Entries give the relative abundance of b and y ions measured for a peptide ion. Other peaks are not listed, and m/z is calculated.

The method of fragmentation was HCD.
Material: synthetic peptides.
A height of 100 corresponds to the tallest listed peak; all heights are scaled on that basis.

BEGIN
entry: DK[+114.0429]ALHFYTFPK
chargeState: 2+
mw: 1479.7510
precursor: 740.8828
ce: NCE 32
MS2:
(147.113, 21) [y1]; (244.166, 100) [y2]; (358.172, 9) [b2]; (391.234, 6) [y3]; (429.209, 11) [b3]; (470.240, 3) [y7(2+)]; (492.282, 8) [y4]; (542.293, 5) [b4]; (545.769, 3) [b8(2+)]; (655.345, 9) [y5]
(679.352, 16) [b5]; (683.369, 7) [y10(2+)]; (802.413, 20) [y6]; (826.421, 17) [b6]; (939.472, 23) [y7]; (989.484, 11) [b7]; (1052.556, 10) [y8]; (1090.532, 15) [b8]; (1123.594, 17) [y9]; (1237.600, 22) [b9]
END

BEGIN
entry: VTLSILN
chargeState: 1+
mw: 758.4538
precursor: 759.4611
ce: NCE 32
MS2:
(133.061, 26) [y1]; (201.123, 100) [b2]; (246.145, 71) [y2]; (314.207, 86) [b3]; (401.239, 89) [b4]; (627.408, 29) [b6]
END

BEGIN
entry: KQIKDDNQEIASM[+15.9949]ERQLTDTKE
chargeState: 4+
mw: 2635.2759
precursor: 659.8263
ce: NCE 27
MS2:
(148.060, 18) [y1]; (276.155, 23) [y2]; (364.701, 9) [b6(2+)]; (370.245, 27) [b3]; (377.203, 73) [y3]; (421.722, 18) [b7(2+)]; (485.751, 18) [b8(2+)]; (550.273, 50) [b9(2+)]; (606.815, 27) [b10(2+)]; (633.803, 9) [y10(2+)]
(642.333, 14) [b11(2+)]; (644.314, 18) [b16(3+)]; (677.319, 32) [y11(2+)]; (682.009, 9) [b17(3+)]; (712.838, 100) [y12(2+)]; (728.394, 14) [b6]; (754.034, 36) [b19(3+)]; (769.380, 95) [y13(2+)]; (787.717, 9) [b20(3+)]; (794.048, 18) [y20(3+)]
(833.901, 55) [y14(2+)]; (836.734, 18) [y21(3+)]; (842.437, 9) [b7]; (897.931, 9) [y15(2+)]; (1099.538, 9) [b9]; (1130.547, 5) [b19(2+)]
END

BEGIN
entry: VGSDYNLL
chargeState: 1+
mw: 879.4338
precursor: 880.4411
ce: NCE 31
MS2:
(157.097, 19) [b2]; (244.129, 13) [b3]; (245.186, 22) [y2]; (359.156, 96) [b4]; (522.219, 52) [b5]; (636.262, 83) [b6]; (749.346, 100) [b7]
END

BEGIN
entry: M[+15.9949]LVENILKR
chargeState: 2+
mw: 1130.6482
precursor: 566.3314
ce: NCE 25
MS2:
(261.127, 50) [b2]; (360.195, 50) [b3]; (643.425, 25) [y5]; (772.468, 100) [y6]; (871.536, 100) [y7]
END